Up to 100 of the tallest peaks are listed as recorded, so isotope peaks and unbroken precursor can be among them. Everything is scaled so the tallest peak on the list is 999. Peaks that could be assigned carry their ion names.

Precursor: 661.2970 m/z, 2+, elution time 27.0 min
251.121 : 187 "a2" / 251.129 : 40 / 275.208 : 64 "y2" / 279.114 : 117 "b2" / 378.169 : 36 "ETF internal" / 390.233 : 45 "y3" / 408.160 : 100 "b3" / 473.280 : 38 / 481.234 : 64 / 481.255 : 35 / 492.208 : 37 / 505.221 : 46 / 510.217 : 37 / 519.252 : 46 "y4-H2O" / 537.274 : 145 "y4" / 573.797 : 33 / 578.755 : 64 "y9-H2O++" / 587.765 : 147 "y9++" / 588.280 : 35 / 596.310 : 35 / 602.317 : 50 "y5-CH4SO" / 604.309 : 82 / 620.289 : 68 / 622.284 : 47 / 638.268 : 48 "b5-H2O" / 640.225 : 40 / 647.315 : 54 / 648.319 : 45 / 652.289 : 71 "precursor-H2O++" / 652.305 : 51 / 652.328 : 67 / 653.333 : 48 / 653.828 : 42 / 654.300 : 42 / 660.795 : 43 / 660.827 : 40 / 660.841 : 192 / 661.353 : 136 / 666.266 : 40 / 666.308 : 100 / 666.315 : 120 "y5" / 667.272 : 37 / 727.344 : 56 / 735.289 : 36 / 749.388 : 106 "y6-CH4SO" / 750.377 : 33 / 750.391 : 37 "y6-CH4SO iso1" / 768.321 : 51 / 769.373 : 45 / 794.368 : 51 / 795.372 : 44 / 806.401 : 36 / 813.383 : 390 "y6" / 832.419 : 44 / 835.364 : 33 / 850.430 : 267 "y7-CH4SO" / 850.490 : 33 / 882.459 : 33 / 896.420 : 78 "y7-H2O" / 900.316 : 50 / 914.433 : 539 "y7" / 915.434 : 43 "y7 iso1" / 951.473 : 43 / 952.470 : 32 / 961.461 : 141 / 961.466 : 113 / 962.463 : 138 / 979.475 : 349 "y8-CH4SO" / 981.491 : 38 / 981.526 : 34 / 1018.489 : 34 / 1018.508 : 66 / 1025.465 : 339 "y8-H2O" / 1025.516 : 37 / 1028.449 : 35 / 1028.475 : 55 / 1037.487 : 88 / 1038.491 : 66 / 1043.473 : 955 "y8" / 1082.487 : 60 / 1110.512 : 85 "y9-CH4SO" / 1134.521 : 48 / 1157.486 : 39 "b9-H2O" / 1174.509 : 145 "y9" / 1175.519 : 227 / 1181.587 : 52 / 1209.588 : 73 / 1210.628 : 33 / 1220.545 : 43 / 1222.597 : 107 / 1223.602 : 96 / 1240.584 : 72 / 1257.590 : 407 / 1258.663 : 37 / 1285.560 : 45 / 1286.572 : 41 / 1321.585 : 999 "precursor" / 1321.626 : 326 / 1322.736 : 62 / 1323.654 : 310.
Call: FMETFEM[Oxidation]DKK 99%
Mods: oxidation on M7 | Calculated mass: 1320.5730 Da | Precursor mass error: +4.9 ppm | Explained intensity: 52% | Bond coverage: 8 of 9 | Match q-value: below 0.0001 | Protein match: Biotin carboxylase (accC, A0A3M7L812) | Observed mass: 1320.579 Da | Stretches of unproven order: none

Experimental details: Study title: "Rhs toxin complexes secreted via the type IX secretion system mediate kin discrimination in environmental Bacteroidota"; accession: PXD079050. Sample organism: Chryseobacterium nematophagum. Conditions of this sample: material: culture supernatant (secreted proteins); time: overnight culture; extract: TCA precipitation. Proteins were proteolysed with trypsin. Analysis was carried out on timsTOF HT.